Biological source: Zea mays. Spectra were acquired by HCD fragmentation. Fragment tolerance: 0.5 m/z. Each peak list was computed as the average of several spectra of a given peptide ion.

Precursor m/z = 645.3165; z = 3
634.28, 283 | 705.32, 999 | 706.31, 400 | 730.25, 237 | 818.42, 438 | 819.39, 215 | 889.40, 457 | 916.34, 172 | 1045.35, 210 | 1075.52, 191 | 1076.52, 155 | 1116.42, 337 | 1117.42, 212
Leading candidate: KDATEGQEGEAIAEETKK
Confidence: 0.90
Close rivals: none close
Modifications: none
Molecular formula: C79H132N22O34
Calculated monoisotopic mass: 1932.9276 Da
Explained intensity: 100%
Cleavages seen: 7 of 17
Peak identities:
634.28,y5
705.32,y6
706.31,y6 13C
730.25,b7
818.42,y7
819.39,y7 13C
889.40,y8
916.34,b9
1045.35,b10
1075.52,y10
1076.52,y10 13C
1116.42,b11
1117.42,b11 13C